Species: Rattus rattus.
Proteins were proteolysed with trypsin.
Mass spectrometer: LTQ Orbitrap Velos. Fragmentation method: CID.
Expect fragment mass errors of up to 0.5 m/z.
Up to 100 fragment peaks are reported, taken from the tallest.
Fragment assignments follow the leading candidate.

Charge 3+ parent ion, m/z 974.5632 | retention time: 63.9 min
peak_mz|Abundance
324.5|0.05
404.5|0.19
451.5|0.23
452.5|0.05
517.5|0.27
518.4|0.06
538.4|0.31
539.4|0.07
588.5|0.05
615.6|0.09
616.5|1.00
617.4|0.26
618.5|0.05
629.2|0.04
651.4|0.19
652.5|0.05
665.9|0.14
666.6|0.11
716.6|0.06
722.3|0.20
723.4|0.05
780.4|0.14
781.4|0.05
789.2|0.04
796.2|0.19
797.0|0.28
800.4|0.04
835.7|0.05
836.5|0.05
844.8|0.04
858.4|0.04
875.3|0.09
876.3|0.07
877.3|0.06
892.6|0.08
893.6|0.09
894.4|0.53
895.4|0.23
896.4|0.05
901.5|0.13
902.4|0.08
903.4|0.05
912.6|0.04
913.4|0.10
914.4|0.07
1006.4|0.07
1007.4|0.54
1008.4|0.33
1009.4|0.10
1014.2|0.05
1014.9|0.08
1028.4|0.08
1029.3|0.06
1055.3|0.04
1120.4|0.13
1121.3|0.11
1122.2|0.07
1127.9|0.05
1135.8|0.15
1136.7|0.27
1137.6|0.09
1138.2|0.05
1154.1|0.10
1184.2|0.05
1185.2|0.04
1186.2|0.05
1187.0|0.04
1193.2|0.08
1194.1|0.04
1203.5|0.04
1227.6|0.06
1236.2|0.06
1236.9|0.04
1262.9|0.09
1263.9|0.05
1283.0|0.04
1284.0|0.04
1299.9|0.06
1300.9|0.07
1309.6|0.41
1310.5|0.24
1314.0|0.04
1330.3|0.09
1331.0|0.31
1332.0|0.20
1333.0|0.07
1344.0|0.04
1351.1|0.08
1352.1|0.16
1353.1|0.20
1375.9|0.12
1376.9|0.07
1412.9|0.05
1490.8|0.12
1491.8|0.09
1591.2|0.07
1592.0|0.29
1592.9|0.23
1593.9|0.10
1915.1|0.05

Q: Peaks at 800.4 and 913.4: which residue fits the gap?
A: The spacing comes out at 113.0. That corresponds to leucine or isoleucine (L/I), residue mass 113.1.

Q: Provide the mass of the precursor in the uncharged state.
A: By the relation M = (m/z − 1.00728) × 3, M is 2920.668 Da.

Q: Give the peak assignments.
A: y1 +K[iTRAQ8plex] 451.5, y2 +S 538.4, y3 +L 651.4, y4 +E 780.4, y5 +N 894.4, y6 +I 1007.4, y9 +PLI 1331.0, y10++ +T 716.6, y19++ 1203.5, b1 +[iTRAQ8plex]-V 404.5, b2 +L 517.5, b3 +V 616.5, b5 +PS 800.4, b6 +L 913.4, b9 +DSM[Oxidation] 1262.9, b10 +L 1375.9, b11 +D 1490.8, b12 +T 1592.0, b14++ +PL 901.5, b15 +I 1915.1, b16++ +I 1014.9, b14-H2O++ 892.6, a3 588.5, y1 13C 452.5, b2 13C 518.4, y2 13C 539.4, b3 13C 617.4, y3 13C 652.5, y4 13C 781.4, y5 13C 895.4, b6 13C 914.4, y6 13C 1008.4, b9 13C 1263.9, y9 13C 1332.0, b10 13C 1376.9, b11 13C 1491.8, b12 13C 1592.9

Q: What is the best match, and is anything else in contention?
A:
1. [iTRAQ8plex]-VLVPSLDSM[Oxidation]LDTPLIINELSK[iTRAQ8plex] (99%)

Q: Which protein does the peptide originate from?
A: Phospholipid-transporting ATPase ABCA3 (Abca3, A0A0G2K1Q8, Rattus norvegicus), residues 1368 to 1388.

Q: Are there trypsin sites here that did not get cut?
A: Missed cleavages: none.

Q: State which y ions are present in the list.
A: y1, y2, y3, y4, y5, y6, y9, y10 and y19.

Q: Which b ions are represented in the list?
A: b1, b2, b3, b5, b6, b9, b10, b11, b12, b14, b15 and b16.